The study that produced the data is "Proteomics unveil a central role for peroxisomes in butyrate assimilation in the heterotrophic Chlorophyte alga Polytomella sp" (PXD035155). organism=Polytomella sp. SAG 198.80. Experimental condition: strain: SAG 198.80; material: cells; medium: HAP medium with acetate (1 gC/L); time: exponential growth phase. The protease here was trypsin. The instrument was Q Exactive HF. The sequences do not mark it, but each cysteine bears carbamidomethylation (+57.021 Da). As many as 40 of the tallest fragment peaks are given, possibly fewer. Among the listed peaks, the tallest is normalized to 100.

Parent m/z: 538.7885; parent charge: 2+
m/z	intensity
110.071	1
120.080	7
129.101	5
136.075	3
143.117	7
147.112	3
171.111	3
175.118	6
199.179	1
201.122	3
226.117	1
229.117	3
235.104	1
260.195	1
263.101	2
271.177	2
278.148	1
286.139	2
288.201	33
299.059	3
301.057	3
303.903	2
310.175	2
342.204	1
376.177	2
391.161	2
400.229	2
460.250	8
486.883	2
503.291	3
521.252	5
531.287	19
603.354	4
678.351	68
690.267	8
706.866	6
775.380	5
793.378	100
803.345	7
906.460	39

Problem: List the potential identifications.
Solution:
1) GLIDFAGDLR 99%

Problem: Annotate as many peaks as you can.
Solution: F immonium 120.08 | a2 143.12 | b2 171.11 | y1 175.12 | int. ID-28 201.12 | int. ID 229.12 | int. DF-28 235.10 | int. DF 263.10 | y2-17 271.18 | int. GDL 286.14 | y2 288.20 | int. DFAG 391.16 | y4 460.25 | y5 531.29 | y6 678.35 | y7 793.38 | y8 906.46

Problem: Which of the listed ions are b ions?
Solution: b2.